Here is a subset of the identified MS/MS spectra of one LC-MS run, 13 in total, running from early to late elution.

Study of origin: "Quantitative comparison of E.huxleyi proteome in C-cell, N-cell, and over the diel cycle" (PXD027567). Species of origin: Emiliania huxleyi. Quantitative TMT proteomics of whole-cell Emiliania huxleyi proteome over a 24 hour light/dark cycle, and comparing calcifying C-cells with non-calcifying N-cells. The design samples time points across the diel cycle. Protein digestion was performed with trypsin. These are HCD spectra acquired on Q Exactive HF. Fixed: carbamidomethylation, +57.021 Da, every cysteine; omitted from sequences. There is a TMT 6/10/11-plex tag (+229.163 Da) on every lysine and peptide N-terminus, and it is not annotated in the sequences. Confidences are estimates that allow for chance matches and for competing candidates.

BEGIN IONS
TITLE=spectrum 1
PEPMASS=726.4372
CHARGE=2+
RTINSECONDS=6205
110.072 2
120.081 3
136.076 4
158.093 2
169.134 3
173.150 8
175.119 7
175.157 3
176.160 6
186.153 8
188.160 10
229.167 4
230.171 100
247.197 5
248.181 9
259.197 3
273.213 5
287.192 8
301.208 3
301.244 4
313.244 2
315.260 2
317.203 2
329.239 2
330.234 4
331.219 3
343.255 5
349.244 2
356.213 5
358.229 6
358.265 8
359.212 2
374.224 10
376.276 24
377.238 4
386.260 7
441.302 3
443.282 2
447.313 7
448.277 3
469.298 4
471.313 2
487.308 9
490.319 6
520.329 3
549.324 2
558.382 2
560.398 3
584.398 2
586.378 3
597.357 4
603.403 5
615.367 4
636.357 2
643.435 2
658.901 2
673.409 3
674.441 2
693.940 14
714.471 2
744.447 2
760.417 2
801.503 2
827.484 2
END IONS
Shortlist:
#1 GVTVSAM[Oxidation]LAK at M+1 (strong, 90%)
Annotation: 376.276 y1 | 447.313 y2 | 560.398 y3 | 287.192 b1 | 386.260 b2 | 487.308 b3 | 586.378 b4 | 673.409 b5 | 744.447 b6 | 643.435 y4-CH4SO | 714.471 y5-CH4SO | 801.503 y6-CH4SO | 469.298 b3-H2O | 827.484 b7-CH4SO | 259.197 a1 | 358.265 a2 | 558.382 a4 | 693.940 precursor-CH4SO^2 | 230.171 cleaved tag

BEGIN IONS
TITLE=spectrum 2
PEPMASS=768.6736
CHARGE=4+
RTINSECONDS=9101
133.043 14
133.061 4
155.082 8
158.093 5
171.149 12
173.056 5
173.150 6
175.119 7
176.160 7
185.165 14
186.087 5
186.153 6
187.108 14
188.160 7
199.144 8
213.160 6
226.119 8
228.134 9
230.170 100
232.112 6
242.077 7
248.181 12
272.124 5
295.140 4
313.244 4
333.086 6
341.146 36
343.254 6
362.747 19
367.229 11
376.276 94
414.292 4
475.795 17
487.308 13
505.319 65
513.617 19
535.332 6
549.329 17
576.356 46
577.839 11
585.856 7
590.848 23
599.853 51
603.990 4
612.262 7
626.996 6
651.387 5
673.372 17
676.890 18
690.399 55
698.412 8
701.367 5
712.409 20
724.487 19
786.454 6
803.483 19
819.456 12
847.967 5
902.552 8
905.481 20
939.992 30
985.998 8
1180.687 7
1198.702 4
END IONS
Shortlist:
#1 HKPEFTPGADVGDCVVVINAEK at M+2 (very strong, 99%)
Annotation: 376.276 y1 | 505.319 y2 | 576.356 y3 | 690.399 y4 | 803.483 y5 | 902.552 y6 | 367.229 b1 | 724.487 b2 | 362.747 b2^2 | 475.795 b4^2 | 549.329 b5^2 | 1198.702 b6 | 599.853 b6^2 | 676.890 b8^2 | 712.409 b9^2 | 513.617 b10^3 | 819.456 b11^2 | 847.967 b12^2 | 905.481 b13^2 | 603.990 b13^3 | 487.308 y2-H2O | 673.372 y4-NH3 | 786.454 y5-NH3 | 1180.687 b6-H2O | 590.848 b6-H2O^2 | 155.082 int. PG | 158.093 int. NA-CO | 171.149 int. VV-CO | 173.056 int. GD | 185.165 int. VI-CO | 186.087 int. NA | 199.144 int. VV | 213.160 int. VI | 226.119 int. PGA | 228.134 int. IN | 272.124 int. DVG | 333.086 int. GDC | 341.146 int. PGAD | 133.043 immonium C(cam) | 230.170 cleaved tag

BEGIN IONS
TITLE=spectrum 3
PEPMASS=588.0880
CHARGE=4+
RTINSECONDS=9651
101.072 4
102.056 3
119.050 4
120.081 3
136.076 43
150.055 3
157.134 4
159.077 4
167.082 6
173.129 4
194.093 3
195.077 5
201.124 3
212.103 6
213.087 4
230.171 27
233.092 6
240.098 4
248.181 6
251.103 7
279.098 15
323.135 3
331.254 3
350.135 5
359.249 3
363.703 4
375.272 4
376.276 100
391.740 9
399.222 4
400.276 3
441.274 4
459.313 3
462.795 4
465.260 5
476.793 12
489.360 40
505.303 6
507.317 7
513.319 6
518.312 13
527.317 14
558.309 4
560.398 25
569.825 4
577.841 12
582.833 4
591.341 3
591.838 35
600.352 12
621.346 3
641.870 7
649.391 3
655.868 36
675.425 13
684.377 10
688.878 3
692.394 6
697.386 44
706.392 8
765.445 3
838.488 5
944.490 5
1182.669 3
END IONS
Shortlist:
#1 GLRPEVATEQTVYDAIK at M+1 (very strong, 99%)
Annotation: 376.276 y1 | 489.360 y2 | 560.398 y3 | 675.425 y4 | 838.488 y5 | 400.276 b2 | 391.740 b5^2 | 441.274 b6^2 | 476.793 b7^2 | 527.317 b8^2 | 1182.669 b9 | 591.838 b9^2 | 655.868 b10^2 | 706.392 b11^2 | 359.249 y1-NH3 | 765.445 b5-NH3 | 518.312 b8-H2O^2 | 582.833 b9-H2O^2 | 697.386 b11-H2O^2 | 173.129 int. TV-CO | 201.124 int. TV | 251.103 int. YD-CO | 279.098 int. YD | 350.135 int. YDA | 101.072 immonium Q | 102.056 immonium E | 136.076 immonium Y | 230.171 cleaved tag

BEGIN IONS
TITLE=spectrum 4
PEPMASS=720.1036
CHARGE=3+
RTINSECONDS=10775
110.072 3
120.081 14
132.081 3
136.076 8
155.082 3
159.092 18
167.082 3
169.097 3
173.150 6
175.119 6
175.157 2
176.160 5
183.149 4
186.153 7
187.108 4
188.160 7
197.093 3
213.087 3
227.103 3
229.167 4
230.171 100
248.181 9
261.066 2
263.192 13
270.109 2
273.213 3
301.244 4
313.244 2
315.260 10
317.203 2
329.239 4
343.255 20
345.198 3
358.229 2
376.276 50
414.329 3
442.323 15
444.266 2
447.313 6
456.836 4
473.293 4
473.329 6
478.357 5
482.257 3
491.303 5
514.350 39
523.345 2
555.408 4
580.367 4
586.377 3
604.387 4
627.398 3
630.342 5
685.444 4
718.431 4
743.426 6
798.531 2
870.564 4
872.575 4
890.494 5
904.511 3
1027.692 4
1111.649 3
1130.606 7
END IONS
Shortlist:
#1 LVLKDPEWNLDK at M+1 (very strong, 99%)
Annotation: 376.276 y1 | 491.303 y2 | 604.387 y3 | 718.431 y4 | 904.511 y5 | 1130.606 y7 | 343.255 b1 | 442.323 b2 | 555.408 b3 | 456.836 b4^2 | 1027.692 b5 | 514.350 b5^2 | 627.398 b7^2 | 473.293 y2-H2O | 586.377 y3-H2O | 315.260 a1 | 414.329 a2 | 213.087 int. DP | 227.103 int. PE | 685.444 int. VLKD | 159.092 immonium W | 230.171 cleaved tag

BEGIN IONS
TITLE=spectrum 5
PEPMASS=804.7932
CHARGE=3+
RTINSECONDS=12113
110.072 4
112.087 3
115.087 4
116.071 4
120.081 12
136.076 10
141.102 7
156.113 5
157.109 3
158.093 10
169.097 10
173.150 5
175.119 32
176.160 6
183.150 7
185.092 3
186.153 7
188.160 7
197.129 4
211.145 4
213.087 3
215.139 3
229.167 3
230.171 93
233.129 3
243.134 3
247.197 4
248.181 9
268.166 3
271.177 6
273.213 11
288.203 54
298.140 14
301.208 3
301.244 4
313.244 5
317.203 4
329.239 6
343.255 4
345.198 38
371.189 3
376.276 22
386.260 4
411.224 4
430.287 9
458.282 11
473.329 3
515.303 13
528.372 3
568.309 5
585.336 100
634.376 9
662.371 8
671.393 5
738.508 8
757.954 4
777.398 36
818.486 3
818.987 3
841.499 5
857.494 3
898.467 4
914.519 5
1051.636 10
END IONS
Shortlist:
#1 DLGFDPLGLKPTDPAELR (very strong, 99%)
Annotation: 175.119 y1 | 288.203 y2 | 585.336 y5 | 898.467 y8 | 818.486 y13^2 | 345.198 b1 | 458.282 b2 | 515.303 b3 | 662.371 b4 | 777.398 b5 | 757.954 b10^2 | 914.519 b13^2 | 157.109 y1-H2O | 158.093 y1-NH3 | 271.177 y2-NH3 | 568.309 y5-NH3 | 317.203 a1 | 430.287 a2 | 634.376 a4 | 141.102 int. PA-CO | 169.097 int. PA | 183.150 int. PL-CO | 185.092 int. DP-CO | 211.145 int. PL | 213.087 int. DP | 215.139 int. EL-CO | 243.134 int. EL | 268.166 int. PLG | 298.140 int. PAE | 411.224 int. PAEL | 528.372 int. GLK | 671.393 int. KPTD | 738.508 int. PLGLK | 112.087 immonium R-NH3 | 120.081 immonium F | 230.171 cleaved tag | 818.987 y13^2 M+1

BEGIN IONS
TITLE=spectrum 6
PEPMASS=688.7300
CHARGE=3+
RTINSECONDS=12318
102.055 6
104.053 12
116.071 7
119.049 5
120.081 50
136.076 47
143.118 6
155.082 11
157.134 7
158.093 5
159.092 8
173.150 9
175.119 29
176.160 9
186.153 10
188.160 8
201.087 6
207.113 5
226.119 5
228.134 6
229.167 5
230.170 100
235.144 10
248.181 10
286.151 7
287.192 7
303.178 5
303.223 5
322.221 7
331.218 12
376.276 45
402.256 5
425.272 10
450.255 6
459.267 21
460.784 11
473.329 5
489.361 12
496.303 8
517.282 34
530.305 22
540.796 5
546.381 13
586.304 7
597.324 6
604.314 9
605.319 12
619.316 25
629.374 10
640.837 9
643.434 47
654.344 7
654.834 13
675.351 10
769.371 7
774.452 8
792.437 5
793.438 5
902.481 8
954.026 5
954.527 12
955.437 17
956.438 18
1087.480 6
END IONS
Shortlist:
#1 TADSLGAGLAEAIPGLK plus a sodium ion in place of a proton (+21.982 Da), site not determined (strong, 90%)
Annotation: 376.276 y1 | 489.361 y2 | 546.381 y3 | 643.434 y4 | 322.221 y4^2 | 774.452 y14^2 | 331.218 b1 | 402.256 b2 | 517.282 b3 | 604.314 b4 | 902.481 b8 | 586.304 b4-H2O | 303.223 a1 | 230.170 cleaved tag

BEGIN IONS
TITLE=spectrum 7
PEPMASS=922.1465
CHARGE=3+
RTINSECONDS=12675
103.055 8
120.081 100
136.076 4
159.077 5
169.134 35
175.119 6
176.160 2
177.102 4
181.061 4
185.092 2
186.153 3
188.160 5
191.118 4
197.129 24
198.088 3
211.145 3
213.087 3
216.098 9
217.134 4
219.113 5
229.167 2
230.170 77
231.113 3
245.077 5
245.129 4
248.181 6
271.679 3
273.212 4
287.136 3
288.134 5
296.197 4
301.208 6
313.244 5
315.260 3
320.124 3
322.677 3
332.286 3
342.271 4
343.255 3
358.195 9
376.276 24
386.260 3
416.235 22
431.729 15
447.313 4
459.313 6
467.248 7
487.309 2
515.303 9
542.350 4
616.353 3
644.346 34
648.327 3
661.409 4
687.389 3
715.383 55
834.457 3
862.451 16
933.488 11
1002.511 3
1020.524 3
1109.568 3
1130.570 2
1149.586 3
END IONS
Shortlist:
#1 ADVEAFASQFPVVGFDETTM[Oxidation]K at M+1 (strong, 85%)
Annotation: 376.276 y1 | 301.208 b1 | 416.235 b2 | 515.303 b3 | 644.346 b4 | 715.383 b5 | 862.451 b6 | 933.488 b7 | 1020.524 b8 | 459.313 y2-CH4SO | 661.409 y4-CH4SO | 1109.568 y8-CH4SO | 1002.511 b8-H2O | 1130.570 b9-H2O | 273.212 a1 | 487.309 a3 | 616.353 a4 | 687.389 a5 | 834.457 a6 | 159.077 int. AS | 169.134 int. PV-CO | 191.118 int. AF-CO | 197.129 int. PV | 198.088 int. SQ-H2O | 216.098 int. SQ | 217.134 int. FP-CO | 219.113 int. AF | 245.077 int. DE | 245.129 int. FP | 287.136 int. ASQ | 296.197 int. PVV | 320.124 int. GFD | 120.081 immonium F | 230.170 cleaved tag

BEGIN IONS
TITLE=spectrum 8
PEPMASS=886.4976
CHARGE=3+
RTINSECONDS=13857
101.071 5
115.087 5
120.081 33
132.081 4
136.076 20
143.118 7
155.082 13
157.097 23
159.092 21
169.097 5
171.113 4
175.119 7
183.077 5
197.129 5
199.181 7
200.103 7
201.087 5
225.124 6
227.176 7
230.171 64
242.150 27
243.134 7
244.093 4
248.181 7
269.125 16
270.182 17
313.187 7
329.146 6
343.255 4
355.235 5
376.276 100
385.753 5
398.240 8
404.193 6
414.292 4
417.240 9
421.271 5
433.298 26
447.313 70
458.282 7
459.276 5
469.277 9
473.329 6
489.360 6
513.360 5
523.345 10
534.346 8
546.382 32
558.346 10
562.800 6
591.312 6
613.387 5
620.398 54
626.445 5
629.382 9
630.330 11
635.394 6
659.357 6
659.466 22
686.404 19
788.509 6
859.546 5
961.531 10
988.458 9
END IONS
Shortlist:
#1 GTAVAGFQYGLEIAVVTDTTGK at M+1 (strong, 90%)
Annotation: 376.276 y1 | 433.298 y2 | 534.346 y3 | 635.394 y4 | 459.276 b3 | 558.346 b4 | 629.382 b5 | 686.404 b6 | 961.531 b8 | 242.150 int. AVA | 270.182 int. AVV | 404.193 int. AGFQ | 101.071 immonium Q | 120.081 immonium F | 136.076 immonium Y | 230.171 cleaved tag

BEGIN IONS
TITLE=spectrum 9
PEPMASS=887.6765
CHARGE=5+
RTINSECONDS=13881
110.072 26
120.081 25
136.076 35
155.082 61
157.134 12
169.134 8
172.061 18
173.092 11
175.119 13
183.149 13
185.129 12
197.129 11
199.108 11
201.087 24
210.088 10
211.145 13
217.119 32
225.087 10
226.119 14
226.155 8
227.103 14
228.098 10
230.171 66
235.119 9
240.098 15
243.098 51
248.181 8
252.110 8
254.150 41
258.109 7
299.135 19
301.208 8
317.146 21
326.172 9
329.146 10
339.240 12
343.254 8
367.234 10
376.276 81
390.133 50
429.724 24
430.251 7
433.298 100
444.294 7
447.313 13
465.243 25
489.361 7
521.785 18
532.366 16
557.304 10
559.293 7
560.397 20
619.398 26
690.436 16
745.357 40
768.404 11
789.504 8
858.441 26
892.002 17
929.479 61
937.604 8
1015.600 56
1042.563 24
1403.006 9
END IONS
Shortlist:
#1 AEEEGIAIAEQLAGLGGHVNYDAIPGVIYTHPEVASVGK at M+1 (strong, 90%)
Annotation: 376.276 y1 | 433.298 y2 | 532.366 y3 | 619.398 y4 | 690.436 y5 | 789.504 y6 | 1015.600 y8 | 892.002 y15^2 | 301.208 b1 | 430.251 b2 | 559.293 b3 | 745.357 b5 | 858.441 b6 | 929.479 b7 | 1042.563 b8 | 155.082 int. PG | 157.134 int. IA-CO | 173.092 int. AE-CO | 183.149 int. IP-CO | 185.129 int. IA | 199.108 int. PE-CO | 201.087 int. AE | 211.145 int. IP | 227.103 int. PE | 235.119 int. HP | 240.098 int. EQ-H2O | 252.110 int. GGH | 254.150 int. PGV | 258.109 int. EQ | 326.172 int. PEV | 329.146 int. AEQ | 367.234 int. IPGV | 110.072 immonium H | 136.076 immonium Y | 230.171 cleaved tag

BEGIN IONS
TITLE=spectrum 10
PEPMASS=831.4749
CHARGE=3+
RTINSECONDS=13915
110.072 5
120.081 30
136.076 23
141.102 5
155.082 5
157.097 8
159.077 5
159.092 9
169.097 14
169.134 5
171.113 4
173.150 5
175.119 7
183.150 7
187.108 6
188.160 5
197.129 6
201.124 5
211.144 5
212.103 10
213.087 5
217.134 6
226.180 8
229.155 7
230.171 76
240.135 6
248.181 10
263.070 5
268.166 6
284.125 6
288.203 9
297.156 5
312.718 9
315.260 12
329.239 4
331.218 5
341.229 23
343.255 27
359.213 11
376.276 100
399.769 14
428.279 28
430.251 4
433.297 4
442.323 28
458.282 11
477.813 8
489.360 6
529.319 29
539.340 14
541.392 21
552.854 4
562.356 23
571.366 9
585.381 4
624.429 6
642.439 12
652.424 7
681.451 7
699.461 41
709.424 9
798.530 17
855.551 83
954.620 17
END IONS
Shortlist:
#1 IVVTGVGVVSALGNGDDFWK at M+1 (very strong, 98%)
Annotation: 376.276 y1 | 562.356 y2 | 709.424 y3 | 343.255 b1 | 442.323 b2 | 541.392 b3 | 642.439 b4 | 699.461 b5 | 798.530 b6 | 855.551 b7 | 954.620 b8 | 624.429 b4-H2O | 681.451 b5-H2O | 315.260 a1 | 157.097 int. GV | 159.077 int. TG | 169.097 int. VS-H2O | 171.113 int. LG | 187.108 int. VS | 201.124 int. VT | 120.081 immonium F | 159.092 immonium W | 230.171 cleaved tag

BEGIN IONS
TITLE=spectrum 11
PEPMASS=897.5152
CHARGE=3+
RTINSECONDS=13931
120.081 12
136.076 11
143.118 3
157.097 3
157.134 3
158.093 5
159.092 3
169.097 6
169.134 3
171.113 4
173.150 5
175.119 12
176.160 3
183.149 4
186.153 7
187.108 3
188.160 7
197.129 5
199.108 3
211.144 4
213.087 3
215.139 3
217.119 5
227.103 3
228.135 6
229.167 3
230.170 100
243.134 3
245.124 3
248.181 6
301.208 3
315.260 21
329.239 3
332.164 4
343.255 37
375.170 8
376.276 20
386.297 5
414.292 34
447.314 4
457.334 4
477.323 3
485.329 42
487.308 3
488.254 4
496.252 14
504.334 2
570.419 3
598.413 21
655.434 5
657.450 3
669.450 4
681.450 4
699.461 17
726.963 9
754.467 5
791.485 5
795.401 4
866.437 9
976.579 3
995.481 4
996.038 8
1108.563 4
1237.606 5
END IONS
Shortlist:
#1 LAALTPALKDEIEAGLEYASR at M+1 (very strong, 99%)
Annotation: 175.119 y1 | 496.252 y4 | 795.401 y7 | 866.437 y8 | 995.481 y9 | 1108.563 y10 | 1237.606 y11 | 996.038 y16^2 | 343.255 b1 | 414.292 b2 | 485.329 b3 | 598.413 b4 | 699.461 b5 | 669.450 b9^2 | 726.963 b10^2 | 791.485 b11^2 | 976.579 b15^2 | 158.093 y1-NH3 | 245.124 y2-NH3 | 681.450 b5-H2O | 315.260 a1 | 386.297 a2 | 457.334 a3 | 570.419 a4 | 143.118 int. GL-CO | 169.097 int. PA | 171.113 int. GL | 197.129 int. LT-H2O | 199.108 int. TP | 215.139 int. LT | 243.134 int. EI | 754.467 int. PALKD | 136.076 immonium Y | 230.170 cleaved tag

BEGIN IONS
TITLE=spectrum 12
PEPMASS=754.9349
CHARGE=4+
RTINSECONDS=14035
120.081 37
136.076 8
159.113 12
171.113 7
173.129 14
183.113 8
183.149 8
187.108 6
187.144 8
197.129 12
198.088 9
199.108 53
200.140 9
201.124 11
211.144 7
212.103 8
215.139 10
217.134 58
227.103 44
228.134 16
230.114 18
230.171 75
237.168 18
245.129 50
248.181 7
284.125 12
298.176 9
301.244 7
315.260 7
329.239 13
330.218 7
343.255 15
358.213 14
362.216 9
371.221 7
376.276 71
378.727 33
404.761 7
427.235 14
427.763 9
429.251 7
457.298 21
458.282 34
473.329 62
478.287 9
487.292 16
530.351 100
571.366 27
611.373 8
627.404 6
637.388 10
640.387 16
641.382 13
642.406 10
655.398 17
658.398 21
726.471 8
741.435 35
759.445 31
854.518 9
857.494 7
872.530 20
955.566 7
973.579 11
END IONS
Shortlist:
#1 VELSTLTQSSINLPFISVTPEGPK at M+1 (very strong, 98%)
Annotation: 376.276 y1 | 473.329 y2 | 237.168 y2^2 | 530.351 y3 | 378.727 y5^2 | 857.494 y6 | 429.251 y6^2 | 329.239 b1 | 458.282 b2 | 571.366 b3 | 658.398 b4 | 759.445 b5 | 872.530 b6 | 973.579 b7 | 641.382 y4-H2O | 640.387 b4-H2O | 741.435 b5-H2O | 854.518 b6-H2O | 955.566 b7-H2O | 301.244 a1 | 159.113 int. SV-CO | 171.113 int. TP-CO | 173.129 int. LS-CO | 183.113 int. LS-H2O | 183.149 int. LP-CO | 187.108 int. SV | 187.144 int. TL-CO | 197.129 int. TL-H2O | 199.108 int. TP | 200.140 int. IN-CO | 201.124 int. LS | 211.144 int. LP | 212.103 int. TQ-H2O | 215.139 int. TL | 217.134 int. PF-CO | 227.103 int. PE | 228.134 int. IN | 230.114 int. TQ | 245.129 int. PF | 284.125 int. PEG | 298.176 int. VTP | 358.213 int. LPF | 120.081 immonium F | 230.171 cleaved tag

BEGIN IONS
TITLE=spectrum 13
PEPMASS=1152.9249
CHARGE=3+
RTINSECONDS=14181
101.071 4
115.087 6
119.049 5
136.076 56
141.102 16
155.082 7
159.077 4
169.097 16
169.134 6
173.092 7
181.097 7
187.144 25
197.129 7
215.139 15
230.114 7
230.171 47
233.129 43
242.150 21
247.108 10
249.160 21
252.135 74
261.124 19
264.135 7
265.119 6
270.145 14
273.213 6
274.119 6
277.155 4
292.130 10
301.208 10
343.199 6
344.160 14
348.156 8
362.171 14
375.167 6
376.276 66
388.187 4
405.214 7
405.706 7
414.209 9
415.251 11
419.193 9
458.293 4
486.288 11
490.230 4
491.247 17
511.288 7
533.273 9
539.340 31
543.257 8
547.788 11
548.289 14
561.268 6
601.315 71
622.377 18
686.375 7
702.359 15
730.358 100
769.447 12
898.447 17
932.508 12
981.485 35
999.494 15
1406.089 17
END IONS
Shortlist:
#1 ANADEPATLQYIAPYTGAALAEYFM[Oxidation]YK (strong, 90%)
Annotation: 376.276 y1 | 539.340 y2 | 686.375 y3 | 301.208 b1 | 415.251 b2 | 486.288 b3 | 601.315 b4 | 730.358 b5 | 898.447 b7 | 999.494 b8 | 622.377 y3-CH4SO | 769.447 y4-CH4SO | 932.508 y5-CH4SO | 981.485 b8-H2O | 273.213 a1 | 458.293 a3 | 702.359 a5 | 141.102 int. PA-CO | 155.082 int. AT-H2O | 159.077 int. TG | 169.097 int. PA | 173.092 int. AT | 187.144 int. TL-CO | 197.129 int. TL-H2O | 215.139 int. TL | 230.114 int. TGA | 233.129 int. PY-CO | 242.150 int. LQ | 247.108 int. YT-H2O | 249.160 int. YI-CO | 252.135 int. PAT-H2O | 261.124 int. PY | 264.135 int. QY-CO | 265.119 int. YT | 270.145 int. PAT | 277.155 int. YI | 292.130 int. QY | 343.199 int. TLQ | 344.160 int. PYT-H2O | 362.171 int. PYT | 405.214 int. LQY | 419.193 int. PYTG | 490.230 int. PYTGA | 511.288 int. PATLQ | 561.268 int. PYTGAA | 101.071 immonium Q | 136.076 immonium Y | 230.171 cleaved tag